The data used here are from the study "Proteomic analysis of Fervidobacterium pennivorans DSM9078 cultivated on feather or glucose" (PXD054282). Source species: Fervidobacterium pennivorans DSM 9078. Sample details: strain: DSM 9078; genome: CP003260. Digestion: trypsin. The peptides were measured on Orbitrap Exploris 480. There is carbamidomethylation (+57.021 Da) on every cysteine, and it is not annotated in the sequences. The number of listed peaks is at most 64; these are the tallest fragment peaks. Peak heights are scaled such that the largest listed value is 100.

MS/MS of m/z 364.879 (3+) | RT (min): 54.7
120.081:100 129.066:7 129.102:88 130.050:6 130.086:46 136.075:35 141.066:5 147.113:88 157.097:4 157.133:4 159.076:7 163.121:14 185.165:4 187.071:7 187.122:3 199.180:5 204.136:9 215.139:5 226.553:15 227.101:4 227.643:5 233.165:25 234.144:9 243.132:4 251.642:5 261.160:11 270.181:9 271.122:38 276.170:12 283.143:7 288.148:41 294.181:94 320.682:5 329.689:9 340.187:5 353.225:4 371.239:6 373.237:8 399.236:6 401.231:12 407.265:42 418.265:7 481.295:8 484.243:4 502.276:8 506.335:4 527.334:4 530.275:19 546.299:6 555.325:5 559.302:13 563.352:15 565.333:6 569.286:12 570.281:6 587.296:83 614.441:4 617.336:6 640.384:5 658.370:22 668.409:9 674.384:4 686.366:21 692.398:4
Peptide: MRIEGVIFK (almost certain)
Modified residues: none
Elemental formula: C50H85N13O12S
Monoisotopic mass: 1091.6161 Da
Matched intensity: 80%
Cleavages seen: 8 of 8
Organism: Fervidobacterium pennivorans
Precursor neutral mass: 1091.615 Da
Order not shown by the fragments: none
Fragment assignments: imm. F at 120.081; y2 at 294.181; y1-H2O at 129.102; y1 at 147.113; b5 at 587.296; y1-NH3 at 130.086; y3 at 407.265; b2 at 288.148; b2-NH3 at 271.122; internal IF-CO at 233.165; a6 at 658.370; b6 at 686.366; b4 at 530.275; y5 at 563.352; a5 at 559.302; b5-H2O at 569.286; b3 at 401.231; y2-H2O at 276.170; internal IF at 261.160; y3^2+ at 204.136; internal GVI at 270.181; a3 at 373.237; y8^2+ at 481.295; a4 at 502.276; internal EG at 187.071; internal EG-CO at 159.076; internal RIE at 399.236; internal IE-CO at 215.139; y6-H2O at 674.384; y4 at 506.335; internal GV at 157.097; internal IE at 243.132; y6 at 692.398